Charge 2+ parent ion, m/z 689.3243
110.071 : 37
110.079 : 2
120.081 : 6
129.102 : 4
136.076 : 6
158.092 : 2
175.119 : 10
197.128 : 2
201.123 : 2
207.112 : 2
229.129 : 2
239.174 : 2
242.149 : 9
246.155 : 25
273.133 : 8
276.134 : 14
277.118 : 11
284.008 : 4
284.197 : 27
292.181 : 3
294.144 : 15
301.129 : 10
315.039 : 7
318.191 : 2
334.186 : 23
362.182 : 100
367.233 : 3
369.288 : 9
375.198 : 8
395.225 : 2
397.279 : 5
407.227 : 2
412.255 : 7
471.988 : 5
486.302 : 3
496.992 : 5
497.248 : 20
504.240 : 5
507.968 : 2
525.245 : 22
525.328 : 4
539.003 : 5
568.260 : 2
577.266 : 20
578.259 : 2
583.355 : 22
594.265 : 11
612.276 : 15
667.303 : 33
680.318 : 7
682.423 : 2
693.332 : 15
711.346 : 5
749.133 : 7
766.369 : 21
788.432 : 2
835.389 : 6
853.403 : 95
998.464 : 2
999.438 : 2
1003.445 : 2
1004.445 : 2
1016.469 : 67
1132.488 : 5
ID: (pyro)-QLHYSVYEEAR
Confidence: 0.99
Runners-up: none close
Molecular formula: C62H88N16O20; Calculated monoisotopic mass: 1376.6361 Da; Protein match: Protocadherin alpha-10 (PCDHA10, Q9Y5I2); Protein positions: 29-39; Neutral mass: 1376.634 Da; Order taken from the database: Q1-L2
Labelled peaks: imm(H) = 110.071 | imm(Y) = 136.076 | y1-NH3 = 158.092 | y1 = 175.119 | a2 = 197.128 | b2-H2O = 207.112 | y2-NH3 = 229.129 | y2 = 246.155 | internal-HY-CO = 273.133 | internal-HY = 301.129 | a3 = 334.186 | b3 = 362.182 | y3 = 375.198 | a4 = 497.248 | y4 = 504.240 | b4 = 525.245 | y9-H2O 2+ = 568.260 | y9 2+ = 577.266 | b5-H2O = 594.265 | b5 = 612.276 | y5 = 667.303 | parent-H2O 2+ = 680.318 | b6-H2O = 693.332 | b6 = 711.346 | y6 = 766.369 | y7-H2O = 835.389 | y7 = 853.403 | y8-H2O = 998.464 | y8-NH3 = 999.438 | b8 = 1003.445 | b8 isotope = 1004.445 | y8 = 1016.469 | b9 = 1132.488

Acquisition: The biological material was derived from Homo sapiens. MS2 fragmentation method: HCD.